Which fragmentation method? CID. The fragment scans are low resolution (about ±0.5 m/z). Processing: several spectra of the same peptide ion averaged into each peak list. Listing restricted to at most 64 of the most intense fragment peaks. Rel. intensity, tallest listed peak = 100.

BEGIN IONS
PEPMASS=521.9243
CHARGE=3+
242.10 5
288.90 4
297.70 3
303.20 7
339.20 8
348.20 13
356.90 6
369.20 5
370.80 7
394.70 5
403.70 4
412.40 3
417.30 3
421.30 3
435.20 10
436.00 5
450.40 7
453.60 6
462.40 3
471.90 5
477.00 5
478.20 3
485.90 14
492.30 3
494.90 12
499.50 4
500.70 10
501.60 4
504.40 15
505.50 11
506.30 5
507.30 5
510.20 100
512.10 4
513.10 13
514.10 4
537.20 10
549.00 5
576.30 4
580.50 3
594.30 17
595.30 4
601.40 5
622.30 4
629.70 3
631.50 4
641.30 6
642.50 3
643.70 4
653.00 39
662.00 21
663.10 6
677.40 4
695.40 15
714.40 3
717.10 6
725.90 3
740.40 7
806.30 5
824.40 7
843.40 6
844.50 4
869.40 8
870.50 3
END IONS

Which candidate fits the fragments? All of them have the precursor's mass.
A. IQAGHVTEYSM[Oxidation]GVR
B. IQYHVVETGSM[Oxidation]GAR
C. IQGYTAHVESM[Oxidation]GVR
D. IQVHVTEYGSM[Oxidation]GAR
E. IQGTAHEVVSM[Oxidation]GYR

B, IQYHVVETGSM[Oxidation]GAR. Looking at matched b and y ions, we get 8 for A, 23 for B, 10 for C, 14 for D and 7 for E.

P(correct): 99%
Assigned peaks:
b2: 242.10
y3: 303.20
y7++: 348.20
b7++: 435.20
b8++: 485.90
y5: 537.20
y6-H2O: 576.30
y6: 594.30
y6 13C: 595.30
b5: 641.30
y12-H2O++: 653.00
y12++: 662.00
y7 or b13++: 695.40
y13++: 725.90
b6: 740.40
y8: 824.40
b7: 869.40
b7 13C: 870.50